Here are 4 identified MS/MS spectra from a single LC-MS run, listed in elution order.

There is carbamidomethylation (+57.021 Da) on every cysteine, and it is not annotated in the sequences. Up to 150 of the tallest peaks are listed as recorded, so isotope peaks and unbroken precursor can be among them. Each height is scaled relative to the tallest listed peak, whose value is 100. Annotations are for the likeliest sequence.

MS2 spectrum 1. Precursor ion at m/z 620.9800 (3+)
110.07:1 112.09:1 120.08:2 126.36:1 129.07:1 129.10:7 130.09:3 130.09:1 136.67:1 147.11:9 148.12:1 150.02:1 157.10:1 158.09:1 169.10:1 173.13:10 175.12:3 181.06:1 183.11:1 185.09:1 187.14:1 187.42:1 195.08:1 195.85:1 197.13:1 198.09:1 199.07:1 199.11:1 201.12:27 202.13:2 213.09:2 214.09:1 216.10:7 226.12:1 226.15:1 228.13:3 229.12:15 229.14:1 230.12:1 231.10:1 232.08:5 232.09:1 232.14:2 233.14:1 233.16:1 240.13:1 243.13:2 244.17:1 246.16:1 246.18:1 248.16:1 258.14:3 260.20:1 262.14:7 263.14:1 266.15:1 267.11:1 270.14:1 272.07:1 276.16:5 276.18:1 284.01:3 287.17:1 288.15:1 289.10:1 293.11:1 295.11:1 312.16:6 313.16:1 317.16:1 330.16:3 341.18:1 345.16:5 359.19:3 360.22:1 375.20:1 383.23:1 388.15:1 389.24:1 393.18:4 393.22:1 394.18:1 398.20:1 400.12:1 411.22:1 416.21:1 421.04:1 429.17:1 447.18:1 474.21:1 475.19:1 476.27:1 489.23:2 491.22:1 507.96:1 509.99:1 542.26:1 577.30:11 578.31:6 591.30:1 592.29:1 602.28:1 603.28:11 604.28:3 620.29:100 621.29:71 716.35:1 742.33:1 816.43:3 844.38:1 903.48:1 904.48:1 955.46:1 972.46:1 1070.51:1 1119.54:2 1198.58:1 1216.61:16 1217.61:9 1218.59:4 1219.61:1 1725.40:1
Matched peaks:
129.10: y1-H2O
130.09: y1-NH3
147.11: y1
148.12: y1 isotope
157.10: internal-PS-CO
185.09: internal-PS
198.09: internal-SQ-H2O
201.12: a2
202.13: a2 isotope
213.09: internal-ET-H2O
216.10: internal-SQ
226.12: internal-QP
226.15: internal-PK
229.12: b2
230.12: b2 isotope
231.10: internal-ET
262.14: y2
263.14: y2 isotope
270.14: internal-TVS-H2O
288.15: internal-TVS
312.16: b3-H2O
313.16: b3-H2O isotope
330.16: b3
341.18: internal-PKD
411.22: b4-H2O
416.21: internal-TVSQ
476.27: y4
591.30: y5
716.35: y13++
816.43: y7
903.48: y8
904.48: y8 isotope
1119.54: y10
1198.58: y11-H2O
1216.61: y11
1217.61: y11 isotope
Match: VETVSQPSESPKDTIDK picked at isotope +1
Chance of being right: 90%
Order taken from the database: V1-E2, S5-Q6, S8-E9, P11-K12, T14-I15

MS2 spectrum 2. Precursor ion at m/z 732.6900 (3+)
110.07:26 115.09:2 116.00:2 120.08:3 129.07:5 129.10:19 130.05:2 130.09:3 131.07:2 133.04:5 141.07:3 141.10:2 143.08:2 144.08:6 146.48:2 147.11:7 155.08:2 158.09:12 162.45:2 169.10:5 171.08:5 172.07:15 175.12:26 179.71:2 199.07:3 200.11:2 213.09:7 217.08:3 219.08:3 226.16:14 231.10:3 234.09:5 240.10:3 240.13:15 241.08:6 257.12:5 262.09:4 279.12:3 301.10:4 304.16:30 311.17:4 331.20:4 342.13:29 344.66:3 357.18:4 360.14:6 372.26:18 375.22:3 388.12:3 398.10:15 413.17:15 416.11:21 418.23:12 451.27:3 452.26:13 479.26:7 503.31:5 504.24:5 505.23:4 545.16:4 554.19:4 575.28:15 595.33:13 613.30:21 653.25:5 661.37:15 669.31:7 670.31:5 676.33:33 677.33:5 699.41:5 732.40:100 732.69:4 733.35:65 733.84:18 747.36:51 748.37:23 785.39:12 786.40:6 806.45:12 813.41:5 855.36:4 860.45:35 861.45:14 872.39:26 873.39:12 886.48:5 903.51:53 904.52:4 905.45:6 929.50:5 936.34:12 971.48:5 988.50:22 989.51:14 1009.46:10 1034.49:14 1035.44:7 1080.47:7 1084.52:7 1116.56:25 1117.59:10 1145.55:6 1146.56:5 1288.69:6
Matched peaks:
110.07: Imm-H
144.08: a1
158.09: y1-NH3
172.07: b1
175.12: y1
304.16: y2
504.24: y4
505.23: b8++
575.28: y5
676.33: y6
677.33: y6 isotope
732.69: p+++
747.36: y7
748.37: y7 isotope
855.36: b7-NH3
860.45: y8
861.45: y8 isotope
872.39: b7
873.39: b7 isotope
971.48: y9-NH3
988.50: y9
989.51: y9 isotope
1009.46: b8
1080.47: b9
1116.56: y10
Match: (+43.01)-QEATRQDHAQQLATAAEER
Chance of being right: 90%
Mass error: +7.6 ppm
Order taken from the database: E2-D7, A16-E17

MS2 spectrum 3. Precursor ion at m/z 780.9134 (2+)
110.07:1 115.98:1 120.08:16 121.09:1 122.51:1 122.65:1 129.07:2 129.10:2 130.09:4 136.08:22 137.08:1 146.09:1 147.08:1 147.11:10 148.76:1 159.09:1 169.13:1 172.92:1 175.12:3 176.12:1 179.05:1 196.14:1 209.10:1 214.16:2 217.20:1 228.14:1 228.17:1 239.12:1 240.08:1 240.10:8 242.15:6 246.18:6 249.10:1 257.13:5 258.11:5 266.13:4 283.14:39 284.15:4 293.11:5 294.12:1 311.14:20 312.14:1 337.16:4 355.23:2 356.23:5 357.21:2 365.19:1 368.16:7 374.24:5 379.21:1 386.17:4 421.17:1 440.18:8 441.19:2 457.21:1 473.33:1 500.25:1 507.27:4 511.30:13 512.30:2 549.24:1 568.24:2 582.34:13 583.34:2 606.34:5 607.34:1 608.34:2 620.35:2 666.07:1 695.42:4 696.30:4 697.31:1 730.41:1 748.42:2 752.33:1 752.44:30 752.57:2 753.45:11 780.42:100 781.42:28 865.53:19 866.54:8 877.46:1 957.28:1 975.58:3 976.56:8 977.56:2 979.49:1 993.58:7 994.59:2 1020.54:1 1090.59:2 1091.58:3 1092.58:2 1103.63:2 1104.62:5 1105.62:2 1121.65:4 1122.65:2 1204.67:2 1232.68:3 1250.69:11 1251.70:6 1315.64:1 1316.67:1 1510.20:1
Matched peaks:
110.07: Imm-H
120.08: Imm-F
121.09: Imm-F isotope
129.10: y1-H2O
130.09: y1-NH3
136.08: Imm-Y
137.08: Imm-Y isotope
147.11: y1
209.10: internal-AH
214.16: internal-QL-CO
228.14: internal-QV
228.17: y2-H2O
240.10: internal-EQ-H2O
242.15: internal-QL
246.18: y2
257.13: internal-QQ
258.11: internal-EQ
266.13: internal-HQ
283.14: a2
284.15: a2 isotope
293.11: internal-YE
311.14: b2
312.14: b2 isotope
337.16: internal-AHQ
355.23: internal-LGLA
356.23: y3-H2O
357.21: y3-NH3
365.19: internal-HQV
368.16: internal-EQQ-H2O
374.24: y3
379.21: internal-GLAH
386.17: internal-EQQ
421.17: internal-YEQ
440.18: b3
441.19: b3 isotope
511.30: y4
512.30: y4 isotope
568.24: b4
582.34: y5
583.34: y5 isotope
695.42: y6
696.30: b5
697.31: b5 isotope
752.44: y7
753.45: y7 isotope
865.53: y8
866.54: y8 isotope
976.56: y9-NH3
977.56: y9-NH3 isotope
979.49: b8
993.58: y9
994.59: y9 isotope
1104.62: y10-NH3
1105.62: y10-NH3 isotope
1121.65: y10
1122.65: y10 isotope
1232.68: y11-H2O
1250.69: y11
1251.70: y11 isotope
1315.64: b11
Match: FYEQQLGLAHQVK
Chance of being right: 99%
Mass error: +1.7 ppm
Order taken from the database: F1-Y2

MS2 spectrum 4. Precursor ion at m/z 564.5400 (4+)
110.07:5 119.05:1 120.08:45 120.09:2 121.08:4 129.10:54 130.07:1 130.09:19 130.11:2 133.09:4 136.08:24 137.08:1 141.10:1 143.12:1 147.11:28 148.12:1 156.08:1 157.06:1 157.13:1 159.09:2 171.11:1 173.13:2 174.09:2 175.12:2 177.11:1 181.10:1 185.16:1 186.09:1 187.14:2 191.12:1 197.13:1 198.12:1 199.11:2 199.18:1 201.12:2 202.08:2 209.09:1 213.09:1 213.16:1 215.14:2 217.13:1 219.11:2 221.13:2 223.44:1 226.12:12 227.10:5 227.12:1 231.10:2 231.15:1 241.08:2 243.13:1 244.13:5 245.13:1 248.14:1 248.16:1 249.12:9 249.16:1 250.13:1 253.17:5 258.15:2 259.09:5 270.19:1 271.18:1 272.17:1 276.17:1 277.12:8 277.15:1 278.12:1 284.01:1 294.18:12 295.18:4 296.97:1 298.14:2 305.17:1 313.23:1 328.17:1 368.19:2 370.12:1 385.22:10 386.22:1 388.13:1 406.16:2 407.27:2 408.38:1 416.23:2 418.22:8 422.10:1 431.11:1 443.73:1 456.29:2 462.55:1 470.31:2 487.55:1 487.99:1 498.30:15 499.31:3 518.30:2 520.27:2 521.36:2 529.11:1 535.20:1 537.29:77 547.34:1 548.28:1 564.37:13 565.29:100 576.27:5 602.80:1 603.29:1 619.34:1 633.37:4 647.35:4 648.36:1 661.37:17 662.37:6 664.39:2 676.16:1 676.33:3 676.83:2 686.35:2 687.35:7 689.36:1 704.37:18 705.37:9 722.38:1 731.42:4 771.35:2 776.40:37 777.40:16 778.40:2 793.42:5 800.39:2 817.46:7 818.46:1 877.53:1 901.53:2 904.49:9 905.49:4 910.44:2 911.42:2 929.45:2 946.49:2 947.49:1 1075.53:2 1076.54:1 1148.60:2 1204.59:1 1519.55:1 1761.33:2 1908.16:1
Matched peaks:
120.08: Imm-F
121.08: Imm-F isotope
129.10: y1-H2O
130.07: y2-NH3++
130.09: y1-NH3
130.11: y1-H2O isotope
136.08: Imm-Y
137.08: Imm-Y isotope
143.12: internal-LG-CO
147.11: y1
148.12: y1 isotope
171.11: internal-LG
215.14: internal-EL-CO
231.10: internal-EE-CO
241.08: internal-EE-H2O
243.13: internal-EL
244.13: internal-DK
245.13: internal-DK isotope
249.12: internal-FE-CO
250.13: internal-FE-CO isotope
253.17: b2-NH3
258.15: y2-H2O
259.09: internal-EE
276.17: internal-KF
277.12: internal-FE
278.12: internal-FE isotope
368.19: b3-NH3
370.12: internal-EEE-H2O
385.22: b3
386.22: b3 isotope
388.13: internal-EEE
406.16: internal-FEE
470.31: a4
498.30: b4
535.20: internal-FEEE
602.80: y10++
647.35: y5
661.37: b5
662.37: b5 isotope
676.33: y11++
676.83: y11++ isotope
686.35: y6-H2O
687.35: y6-NH3
704.37: y6
705.37: y6 isotope
776.40: b6
777.40: b6 isotope
817.46: y7
818.46: y7 isotope
904.49: b7
905.49: b7 isotope
946.49: y8
947.49: y8 isotope
1075.53: y9
1076.54: y9 isotope
1204.59: y10
Match: LRDLYDKFEEELGSRQEK
Chance of being right: 99%
Mass error: +3.5 ppm
Order taken from the database: L1-D3, S14-E17

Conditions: The sample under study is from Homo sapiens. HEK293T cell lysate digested and fractionated offline into 12 fractions; each fraction analysed by LC-MS/MS on a Q Exactive in duplicate (A/B). Sample details: strain: HEK293T; material: cells; method: Q Exactive, data-dependent MS/MS. The peptides result from digestion with trypsin. Fragmentation = HCD.